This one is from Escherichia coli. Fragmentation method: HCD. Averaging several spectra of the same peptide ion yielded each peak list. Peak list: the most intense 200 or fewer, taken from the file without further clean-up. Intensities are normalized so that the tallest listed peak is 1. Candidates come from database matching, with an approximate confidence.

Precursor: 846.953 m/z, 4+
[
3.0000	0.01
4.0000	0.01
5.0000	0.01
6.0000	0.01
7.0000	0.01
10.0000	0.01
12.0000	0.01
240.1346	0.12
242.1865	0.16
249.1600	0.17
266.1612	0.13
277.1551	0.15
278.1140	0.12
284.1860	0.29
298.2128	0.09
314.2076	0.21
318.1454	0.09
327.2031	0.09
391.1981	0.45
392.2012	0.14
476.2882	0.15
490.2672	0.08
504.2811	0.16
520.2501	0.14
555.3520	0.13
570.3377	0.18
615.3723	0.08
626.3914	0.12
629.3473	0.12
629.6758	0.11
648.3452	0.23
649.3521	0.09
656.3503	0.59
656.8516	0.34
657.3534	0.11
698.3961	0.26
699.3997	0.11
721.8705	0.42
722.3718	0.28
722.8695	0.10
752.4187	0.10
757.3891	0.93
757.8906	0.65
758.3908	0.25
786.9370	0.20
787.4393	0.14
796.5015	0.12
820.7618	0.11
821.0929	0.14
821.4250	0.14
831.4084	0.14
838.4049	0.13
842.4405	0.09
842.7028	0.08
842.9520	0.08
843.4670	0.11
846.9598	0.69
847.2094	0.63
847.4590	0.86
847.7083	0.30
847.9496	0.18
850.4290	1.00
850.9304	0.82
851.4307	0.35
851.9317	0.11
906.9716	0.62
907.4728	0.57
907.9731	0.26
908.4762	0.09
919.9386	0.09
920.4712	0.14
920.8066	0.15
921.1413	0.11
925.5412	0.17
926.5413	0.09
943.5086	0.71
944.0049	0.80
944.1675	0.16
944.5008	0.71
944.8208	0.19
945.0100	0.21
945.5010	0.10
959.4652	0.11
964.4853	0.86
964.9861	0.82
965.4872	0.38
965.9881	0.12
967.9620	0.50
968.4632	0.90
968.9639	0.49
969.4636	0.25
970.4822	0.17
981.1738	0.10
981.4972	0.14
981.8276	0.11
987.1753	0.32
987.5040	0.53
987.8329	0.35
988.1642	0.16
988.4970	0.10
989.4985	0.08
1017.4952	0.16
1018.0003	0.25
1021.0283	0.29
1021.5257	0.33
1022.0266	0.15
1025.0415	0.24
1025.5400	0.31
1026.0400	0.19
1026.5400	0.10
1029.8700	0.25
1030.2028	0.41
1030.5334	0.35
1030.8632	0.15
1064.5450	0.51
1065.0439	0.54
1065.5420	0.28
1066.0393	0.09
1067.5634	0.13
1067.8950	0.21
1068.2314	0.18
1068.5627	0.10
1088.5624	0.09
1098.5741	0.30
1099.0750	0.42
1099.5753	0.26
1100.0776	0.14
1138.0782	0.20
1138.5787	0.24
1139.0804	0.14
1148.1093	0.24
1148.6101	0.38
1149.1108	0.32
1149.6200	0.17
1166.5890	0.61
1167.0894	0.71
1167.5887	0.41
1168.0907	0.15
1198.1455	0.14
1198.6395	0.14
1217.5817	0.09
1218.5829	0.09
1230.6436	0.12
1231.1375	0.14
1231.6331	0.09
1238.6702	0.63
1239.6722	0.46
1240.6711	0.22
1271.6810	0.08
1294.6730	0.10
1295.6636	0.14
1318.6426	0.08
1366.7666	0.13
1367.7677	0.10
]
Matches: {"ALLKEAGLEKGFSIDLWAMPVQRPYNPNAR": "confident, 99%"}
Modifications: none; Chemical formula: C154H242N42O42S; Monoisotopic mass: 3383.7813 Da; Matched intensity: 60%; Bonds covered: 18 of 29; Protein: Dipeptide-binding protein (dppA, P23847); Residues: 361-390; Protein's organism: Escherichia coli; Order not shown by the fragments: A1-L2, G7-L8, P20-R23, P24-R30
Marked peaks:
831.4084	y7+
656.3503	y11++
721.8705	y12++ +M
757.3891	y13++ +A
850.4290	y14++ +W
906.9716	y15++ +L
964.4853	y16++ +D
1021.0283	y17++ +I
1064.5450	y18++ +S
1138.0782	y19++ +F
1166.5890	y20++ +G
1230.6436	y21++ +K
820.7618	y21+++
920.4712	y24+++ +GLE
987.1753	y26+++ +EA
1029.8700	y27+++ +K
1067.5634	y28+++ +L
298.2128	b3+ +ALL
555.3520	b5+ +KE
626.3914	b6+ +A
796.5015	b8+ +GL
925.5412	b9+ +E
786.9370	b15++
970.4822	y8-NH3+
1294.6730	y11-NH3+
842.7028	prec-NH3++++
846.9598	prec++++
242.1865	internal LK
278.1140	internal YN
656.8516	y11++ M+1
657.3534	y11++ M+2
722.3718	y12++ M+1
722.8695	y12++ M+2
757.8906	y13++ M+1
758.3908	y13++ M+2
787.4393	b15++ M+1
821.0929	y21+++ M+1
821.4250	y21+++ M+2
842.9520	prec-NH3++++ M+1
847.2094	prec++++ M+1
847.4590	prec++++ M+2
847.7083	prec++++ M+3
850.9304	y14++ M+1
851.4307	y14++ M+2
851.9317	y14++ M+3
907.4728	y15++ M+1
907.9731	y15++ M+2
908.4762	y15++ M+3
920.8066	y24+++ M+1
921.1413	y24+++ M+2
926.5413	b9+ M+1
964.9861	y16++ M+1
965.4872	y16++ M+2
965.9881	y16++ M+3
987.5040	y26+++ M+1
987.8329	y26+++ M+2
988.1642	y26+++ M+3
1021.5257	y17++ M+1
1022.0266	y17++ M+2
1030.2028	y27+++ M+1
1030.5334	y27+++ M+2
1030.8632	y27+++ M+3
1065.0439	y18++ M+1
1065.5420	y18++ M+2
1066.0393	y18++ M+3
1067.8950	y28+++ M+1
1068.2314	y28+++ M+2
1068.5627	y28+++ M+3
1138.5787	y19++ M+1
1139.0804	y19++ M+2
1167.0894	y20++ M+1
1167.5887	y20++ M+2
1168.0907	y20++ M+3
1231.1375	y21++ M+1
1231.6331	y21++ M+2
1295.6636	y11-NH3+ M+1